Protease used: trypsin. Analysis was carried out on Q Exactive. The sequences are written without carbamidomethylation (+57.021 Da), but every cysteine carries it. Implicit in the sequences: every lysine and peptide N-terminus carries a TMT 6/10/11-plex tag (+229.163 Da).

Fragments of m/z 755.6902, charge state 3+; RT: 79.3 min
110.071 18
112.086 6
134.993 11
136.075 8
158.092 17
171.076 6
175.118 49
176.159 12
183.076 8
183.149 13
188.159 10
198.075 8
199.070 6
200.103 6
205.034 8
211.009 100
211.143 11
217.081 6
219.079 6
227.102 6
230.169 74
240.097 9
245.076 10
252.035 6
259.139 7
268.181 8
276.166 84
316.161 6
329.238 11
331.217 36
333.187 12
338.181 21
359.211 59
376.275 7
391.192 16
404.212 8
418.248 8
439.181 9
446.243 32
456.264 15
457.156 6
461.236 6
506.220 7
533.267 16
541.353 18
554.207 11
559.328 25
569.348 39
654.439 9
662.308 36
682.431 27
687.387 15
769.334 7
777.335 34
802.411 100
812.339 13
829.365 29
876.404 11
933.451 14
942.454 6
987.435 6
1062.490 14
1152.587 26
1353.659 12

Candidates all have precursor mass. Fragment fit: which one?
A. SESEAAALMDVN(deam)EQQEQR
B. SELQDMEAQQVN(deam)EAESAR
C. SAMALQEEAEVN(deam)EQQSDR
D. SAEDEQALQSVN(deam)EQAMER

Candidate B: SELQDMEAQQVN(deam)EAESAR. Number of matched b and y ions: 4 for A, 12 for B, 2 for C and 1 for D.

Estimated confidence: 0.99
Peak labels: R-NH3 immonium (112.086) | y1-NH3 (158.092) | y1 (175.118) | intact tag (230.169) | y3-NH3 (316.161) | y3 (333.187) | a2 (418.248) | b2 (446.243) | y5 (533.267) | b3 (559.328) | y6 (662.308) | b4 (687.387) | y7 (777.335) | b5 (802.411) | y8 (876.404) | b6 (933.451) | y9-NH3 (987.435) | b7 (1062.490)